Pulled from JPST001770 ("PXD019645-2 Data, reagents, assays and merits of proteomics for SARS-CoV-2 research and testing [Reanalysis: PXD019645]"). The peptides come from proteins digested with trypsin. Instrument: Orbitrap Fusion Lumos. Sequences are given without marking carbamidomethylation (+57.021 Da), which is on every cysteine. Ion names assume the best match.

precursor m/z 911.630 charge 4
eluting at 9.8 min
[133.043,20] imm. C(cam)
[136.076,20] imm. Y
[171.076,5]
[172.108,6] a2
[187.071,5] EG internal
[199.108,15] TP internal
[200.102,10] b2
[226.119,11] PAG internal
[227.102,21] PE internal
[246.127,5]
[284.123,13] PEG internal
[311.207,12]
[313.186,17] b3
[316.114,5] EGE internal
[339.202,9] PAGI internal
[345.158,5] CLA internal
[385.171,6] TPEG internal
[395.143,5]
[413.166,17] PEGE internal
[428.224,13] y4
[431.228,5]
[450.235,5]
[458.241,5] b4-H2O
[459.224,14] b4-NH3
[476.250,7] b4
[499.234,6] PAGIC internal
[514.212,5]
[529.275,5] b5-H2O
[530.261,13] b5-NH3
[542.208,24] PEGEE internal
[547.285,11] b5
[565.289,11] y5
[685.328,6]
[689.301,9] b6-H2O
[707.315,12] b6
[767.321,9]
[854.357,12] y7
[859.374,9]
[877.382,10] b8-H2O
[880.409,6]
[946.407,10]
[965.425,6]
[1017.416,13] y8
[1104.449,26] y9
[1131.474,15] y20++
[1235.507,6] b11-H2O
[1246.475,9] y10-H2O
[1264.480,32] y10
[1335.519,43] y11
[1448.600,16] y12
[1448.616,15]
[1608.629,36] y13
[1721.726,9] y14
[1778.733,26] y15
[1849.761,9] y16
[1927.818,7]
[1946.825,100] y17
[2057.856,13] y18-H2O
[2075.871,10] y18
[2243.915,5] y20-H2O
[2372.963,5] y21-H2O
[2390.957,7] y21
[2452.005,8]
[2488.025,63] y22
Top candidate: QALYACSTCTPEGEEPAGICLACSYECHGSHK (99%)
Modifications: only the fixed ones; Calculated monoisotopic mass: 3642.4942 Da; Intensity explained: 87%; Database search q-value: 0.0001; Observed mass: 3642.491 Da; Residues the ladder does not order: Q1-A2, S7-T10, G13-E14, E26-C27, G29-K32